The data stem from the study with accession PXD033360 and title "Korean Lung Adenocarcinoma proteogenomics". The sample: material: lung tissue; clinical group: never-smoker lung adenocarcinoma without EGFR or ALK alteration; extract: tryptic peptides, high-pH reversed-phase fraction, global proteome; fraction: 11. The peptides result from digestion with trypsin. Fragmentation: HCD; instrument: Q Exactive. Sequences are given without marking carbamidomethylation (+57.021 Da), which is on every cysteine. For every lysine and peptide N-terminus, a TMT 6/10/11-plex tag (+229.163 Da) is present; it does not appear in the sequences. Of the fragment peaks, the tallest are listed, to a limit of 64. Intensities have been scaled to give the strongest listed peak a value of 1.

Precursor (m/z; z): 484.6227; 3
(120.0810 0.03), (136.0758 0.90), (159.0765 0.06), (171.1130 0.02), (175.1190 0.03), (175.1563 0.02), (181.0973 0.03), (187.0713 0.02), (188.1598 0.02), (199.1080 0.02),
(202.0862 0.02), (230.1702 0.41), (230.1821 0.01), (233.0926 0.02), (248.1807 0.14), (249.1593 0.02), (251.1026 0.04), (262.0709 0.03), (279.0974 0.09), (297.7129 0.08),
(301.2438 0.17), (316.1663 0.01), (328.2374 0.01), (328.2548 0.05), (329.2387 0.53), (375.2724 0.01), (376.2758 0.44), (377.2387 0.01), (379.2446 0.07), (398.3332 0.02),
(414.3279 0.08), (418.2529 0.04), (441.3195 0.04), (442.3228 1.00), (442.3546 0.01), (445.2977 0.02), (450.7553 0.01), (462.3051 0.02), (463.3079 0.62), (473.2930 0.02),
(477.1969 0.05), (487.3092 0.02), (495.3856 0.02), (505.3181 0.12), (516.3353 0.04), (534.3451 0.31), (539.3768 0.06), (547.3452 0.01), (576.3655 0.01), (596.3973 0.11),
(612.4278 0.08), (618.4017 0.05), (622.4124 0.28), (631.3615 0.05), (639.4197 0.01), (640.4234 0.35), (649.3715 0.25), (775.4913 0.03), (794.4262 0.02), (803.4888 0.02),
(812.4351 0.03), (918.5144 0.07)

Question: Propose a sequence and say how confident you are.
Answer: VLPTYDASK - 0.99

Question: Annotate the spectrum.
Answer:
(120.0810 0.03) [none], (136.0758 0.90) [immonium Y], (159.0765 0.06) [int AS], (171.1130 0.02) [int PT-CO], (175.1190 0.03) [none], (175.1563 0.02) [none], (181.0973 0.03) [int PT-H2O], (187.0713 0.02) [int DA], (188.1598 0.02) [none], (199.1080 0.02) [int PT],
(202.0862 0.02) [none], (230.1702 0.41) [whole tag], (230.1821 0.01) [none], (233.0926 0.02) [none], (248.1807 0.14) [none], (249.1593 0.02) [none], (251.1026 0.04) [int YD-CO], (262.0709 0.03) [none], (279.0974 0.09) [int YD], (297.7129 0.08) [none],
(301.2438 0.17) [a1], (316.1663 0.01) [none], (328.2374 0.01) [none], (328.2548 0.05) [none], (329.2387 0.53) [b1], (375.2724 0.01) [none], (376.2758 0.44) [y1], (377.2387 0.01) [none], (379.2446 0.07) [none], (398.3332 0.02) [none],
(414.3279 0.08) [a2], (418.2529 0.04) [none], (441.3195 0.04) [none], (442.3228 1.00) [b2], (442.3546 0.01) [none], (445.2977 0.02) [y2-H2O], (450.7553 0.01) [none], (462.3051 0.02) [none], (463.3079 0.62) [y2], (473.2930 0.02) [none],
(477.1969 0.05) [int PTYD], (487.3092 0.02) [none], (495.3856 0.02) [none], (505.3181 0.12) [none], (516.3353 0.04) [y3-H2O], (534.3451 0.31) [y3], (539.3768 0.06) [b3], (547.3452 0.01) [none], (576.3655 0.01) [none], (596.3973 0.11) [none],
(612.4278 0.08) [a4], (618.4017 0.05) [none], (622.4124 0.28) [b4-H2O], (631.3615 0.05) [y4-H2O], (639.4197 0.01) [none], (640.4234 0.35) [b4], (649.3715 0.25) [y4], (775.4913 0.03) [a5], (794.4262 0.02) [y5-H2O], (803.4888 0.02) [b5],
(812.4351 0.03) [y5], (918.5144 0.07) [b6]

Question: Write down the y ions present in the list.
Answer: y1, y2, y3, y4 and y5.